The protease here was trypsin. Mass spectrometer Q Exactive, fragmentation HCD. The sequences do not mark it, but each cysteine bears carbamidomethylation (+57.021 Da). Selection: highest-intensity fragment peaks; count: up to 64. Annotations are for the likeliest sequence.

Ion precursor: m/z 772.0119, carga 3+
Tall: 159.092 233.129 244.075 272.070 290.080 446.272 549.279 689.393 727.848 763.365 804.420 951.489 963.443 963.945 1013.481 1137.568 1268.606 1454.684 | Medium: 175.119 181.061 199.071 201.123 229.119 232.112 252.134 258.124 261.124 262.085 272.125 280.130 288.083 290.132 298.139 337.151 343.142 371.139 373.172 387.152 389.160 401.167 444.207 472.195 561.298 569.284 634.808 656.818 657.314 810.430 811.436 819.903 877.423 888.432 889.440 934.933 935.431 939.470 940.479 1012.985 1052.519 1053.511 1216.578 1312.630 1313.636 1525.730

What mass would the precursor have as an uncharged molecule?
By the relation M = (m/z − 1.00728) × 3, M is 2313.014 Da.

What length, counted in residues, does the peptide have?
Residues: 19.

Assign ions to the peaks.
159.092 imm. W; 175.119 y1; 201.123 internal-DI-CO; 229.119 internal-DI; 258.124 internal-AW; 262.085 a2; 272.070 b2-H2O; 272.125 internal-VGD; 288.083 internal-GDD; 290.080 b2; 371.139 b3-H2O; 387.152 internal-VGDD; 401.167 internal-GDDI; 446.272 y4; 561.298 y5; 569.284 y9++; 634.808 y10++; 689.393 y6; 727.848 y11++; 763.365 y12++; 804.420 y7; 819.903 y13++; 877.423 y14++; 934.933 y15++; 935.431 y15++ M+1; 951.489 y8; 963.443 y16++; 963.945 y16++ M+1; 1012.985 y17++; 1013.481 y17++ M+1; 1137.568 y9; 1268.606 y10; 1454.684 y11; 1525.730 y12

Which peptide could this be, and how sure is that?
ECVGDDIAWMWFDKDGTLR
Match probability: 0.99